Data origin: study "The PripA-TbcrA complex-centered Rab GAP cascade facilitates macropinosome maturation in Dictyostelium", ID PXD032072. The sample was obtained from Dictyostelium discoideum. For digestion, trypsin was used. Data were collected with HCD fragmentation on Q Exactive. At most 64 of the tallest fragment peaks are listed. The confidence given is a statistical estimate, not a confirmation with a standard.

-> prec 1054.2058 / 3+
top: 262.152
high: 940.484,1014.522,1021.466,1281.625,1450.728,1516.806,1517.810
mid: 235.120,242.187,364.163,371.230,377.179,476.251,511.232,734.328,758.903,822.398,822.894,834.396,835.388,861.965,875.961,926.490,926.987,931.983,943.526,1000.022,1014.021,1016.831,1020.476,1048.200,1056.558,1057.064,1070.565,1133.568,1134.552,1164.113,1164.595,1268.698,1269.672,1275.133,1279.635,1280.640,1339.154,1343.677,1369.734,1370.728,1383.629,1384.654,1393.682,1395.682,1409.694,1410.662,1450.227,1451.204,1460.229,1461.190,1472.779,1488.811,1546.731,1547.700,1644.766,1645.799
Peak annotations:
ion	m/z
y2	262.152
y8	1021.466
b13 13C	1517.810
b13	1516.806
y10	1281.625
b17 2+ 13C	1014.522
b16 2+	940.484
b24 2+ 13C	1450.728
y7	835.388
int. PH	235.120
y11	1410.662
b18 2+	1070.565
y9	1134.552
y24-H2O 2+	1451.204
b17 2+	1014.021
a13	1488.811
y13 2+	822.894
b15 2+	875.961
y24 2+	1460.229
prec-H2O 3+	1048.200
y3	377.179
b24 2+	1450.227
y23 2+	1395.682
y13	1644.766
y12	1547.700
b3	371.230
b11	1268.698
b13 2+	758.903
int. PHE	364.163
y6	734.328
b8	943.526
b12 13C	1370.728
b8-NH3	926.490
b12	1369.734
y4	476.251
y8 2+	511.232
b2	242.187
b16-NH3 2+	931.983
y22 2+	1339.154
Best hit: IKELESSRPVETFPHEFLWTEEVN(deam)SR, confident, 99%
Modified residues: deamidation on N24; Monoisotopic mass: 3159.5513 Da; Bonds covered: 17 of 25; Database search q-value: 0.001; From protein: PH domain-containing protein DDB_G0275795 (DDB_G0275795, Q1ZXL0); Position in protein: 568-593; Taxon: Dictyostelium discoideum; Precursor neutral mass: 3159.596 Da; Residues whose order the peaks leave open: I1-K2, E5-R8, P9-E11, S25-R26